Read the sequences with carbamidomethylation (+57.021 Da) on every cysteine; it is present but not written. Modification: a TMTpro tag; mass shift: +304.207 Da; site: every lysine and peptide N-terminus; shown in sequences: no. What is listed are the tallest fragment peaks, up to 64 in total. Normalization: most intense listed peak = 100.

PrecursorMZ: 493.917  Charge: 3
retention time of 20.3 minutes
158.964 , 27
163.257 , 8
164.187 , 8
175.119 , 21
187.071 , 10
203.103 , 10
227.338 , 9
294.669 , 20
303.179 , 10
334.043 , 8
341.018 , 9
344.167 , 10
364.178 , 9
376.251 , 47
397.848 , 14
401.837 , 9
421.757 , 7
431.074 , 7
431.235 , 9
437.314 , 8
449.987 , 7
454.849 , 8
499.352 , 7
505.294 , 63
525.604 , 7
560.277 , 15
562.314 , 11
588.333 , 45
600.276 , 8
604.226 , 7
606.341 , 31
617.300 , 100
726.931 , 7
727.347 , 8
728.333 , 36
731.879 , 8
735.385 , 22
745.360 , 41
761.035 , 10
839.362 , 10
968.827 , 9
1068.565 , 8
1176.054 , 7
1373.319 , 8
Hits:
1) AETEQGEQQR: 0.99
Monoisotopic mass: 1478.7286 Da
Share of listed intensity explained: 64%
Bonds covered: 9 of 9
Protein: Plectin (Plec, A0A0G2K5T2)
Residues: 1922-1931
Protein's organism: Rattus norvegicus
Peak labels: 175.119 = y1, 187.071 = internal-GE, 303.179 = y2, 364.178 = y6-H2O++, 376.251 = b1, 431.235 = y3, 505.294 = b2, 560.277 = y4, 588.333 = b3-H2O, 600.276 = y5-NH3, 606.341 = b3, 617.300 = y5, 727.347 = y6-H2O, 728.333 = y6-NH3, 735.385 = b4, 745.360 = y6

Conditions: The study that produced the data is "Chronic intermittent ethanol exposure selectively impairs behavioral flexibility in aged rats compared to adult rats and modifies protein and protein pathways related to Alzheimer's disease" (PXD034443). Species sampled: Rattus norvegicus. Recorded for this sample: material: hippocampus; time: aged (70 weeks old at start); tmt mix: ethanol gavage and water gavage rats; fraction: 23. Digested with trypsin. Instrument of acquisition: Q Exactive HF.